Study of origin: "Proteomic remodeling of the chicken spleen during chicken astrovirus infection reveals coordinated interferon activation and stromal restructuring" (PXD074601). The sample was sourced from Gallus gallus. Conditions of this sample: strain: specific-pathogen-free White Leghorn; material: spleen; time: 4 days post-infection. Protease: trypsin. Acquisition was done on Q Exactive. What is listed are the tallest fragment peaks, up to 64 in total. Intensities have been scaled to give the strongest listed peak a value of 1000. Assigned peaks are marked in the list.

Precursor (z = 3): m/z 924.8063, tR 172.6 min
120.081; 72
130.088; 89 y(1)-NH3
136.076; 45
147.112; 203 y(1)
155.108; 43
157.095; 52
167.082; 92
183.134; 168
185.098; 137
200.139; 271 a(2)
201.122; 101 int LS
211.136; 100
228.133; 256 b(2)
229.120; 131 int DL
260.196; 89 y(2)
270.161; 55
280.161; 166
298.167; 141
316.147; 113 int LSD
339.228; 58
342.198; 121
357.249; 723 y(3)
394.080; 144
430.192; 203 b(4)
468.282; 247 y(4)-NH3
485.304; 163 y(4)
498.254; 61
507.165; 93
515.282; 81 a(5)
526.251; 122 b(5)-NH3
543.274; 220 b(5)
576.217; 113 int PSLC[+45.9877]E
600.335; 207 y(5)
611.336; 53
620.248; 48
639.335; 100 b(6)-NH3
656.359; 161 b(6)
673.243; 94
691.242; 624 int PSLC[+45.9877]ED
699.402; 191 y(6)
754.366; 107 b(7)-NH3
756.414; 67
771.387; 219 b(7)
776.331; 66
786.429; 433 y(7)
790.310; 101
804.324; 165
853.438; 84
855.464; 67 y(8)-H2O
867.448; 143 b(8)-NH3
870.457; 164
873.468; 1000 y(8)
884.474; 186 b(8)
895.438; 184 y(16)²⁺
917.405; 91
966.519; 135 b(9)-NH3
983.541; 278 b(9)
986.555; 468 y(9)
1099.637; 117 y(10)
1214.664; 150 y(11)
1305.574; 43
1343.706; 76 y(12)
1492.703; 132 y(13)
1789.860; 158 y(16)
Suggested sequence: NLSDLIDLVPSLC[+45.9877]EDLLSSVDQPLK, 99%
Mods: methylthio (MMTS) blocking on C13; Formula: C120H202N28O42S2; Theoretical neutral mass: 2771.3973 Da; Intensity explained: 77%; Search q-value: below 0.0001; Organism: Gallus gallus; Neutral mass: 2771.397 Da; Order not fixed by the main ion series: N1-L2, S3-D4, P10-L12